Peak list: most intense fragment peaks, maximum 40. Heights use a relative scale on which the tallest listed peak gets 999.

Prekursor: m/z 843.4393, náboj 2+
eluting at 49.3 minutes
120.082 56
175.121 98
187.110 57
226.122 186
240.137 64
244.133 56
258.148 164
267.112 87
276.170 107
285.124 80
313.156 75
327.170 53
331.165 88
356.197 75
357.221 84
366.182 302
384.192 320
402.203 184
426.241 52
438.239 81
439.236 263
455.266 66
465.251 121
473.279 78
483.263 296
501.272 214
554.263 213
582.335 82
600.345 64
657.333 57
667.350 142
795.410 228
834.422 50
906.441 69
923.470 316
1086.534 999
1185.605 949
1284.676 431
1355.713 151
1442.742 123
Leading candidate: GSVSAVVYQQLDYTR
Match confidence: near certain, 99%
Modifications: none
Formula: C74H116N20O25
Theoretical neutral mass: 1684.8420 Da
Bond coverage: 12 of 14
Order not fixed by the main ion series: G1-V3
Ion assignments:
175.121,y1
276.170,y2
439.236,y3
554.263,y4
667.350,y5
795.410,y6
923.470,y7
1086.534,y8
1185.605,y9
1284.676,y10
1355.713,y11
1442.742,y12
244.133,b3
331.165,b4
402.203,b5
501.272,b6
600.345,b7
906.441,y7-NH3
226.122,b3-H2O
313.156,b4-H2O
384.192,b5-H2O
483.263,b6-H2O
582.335,b7-H2O
473.279,a6
187.110,SV internal
240.137,VSA-H2O internal
258.148,VSA internal
357.221,VSAV internal

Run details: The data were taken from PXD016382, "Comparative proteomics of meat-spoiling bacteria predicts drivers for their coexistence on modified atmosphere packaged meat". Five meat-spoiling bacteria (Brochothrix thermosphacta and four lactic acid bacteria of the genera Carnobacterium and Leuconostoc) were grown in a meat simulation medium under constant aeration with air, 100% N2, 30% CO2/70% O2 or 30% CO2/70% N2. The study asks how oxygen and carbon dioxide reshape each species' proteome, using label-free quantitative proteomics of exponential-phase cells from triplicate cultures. Recorded for this sample: material: bacterial cells; medium: meat simulation medium; time: exponential growth phase. Digested with trypsin. Fragmentation by HCD; spectra measured on Q Exactive HF-X.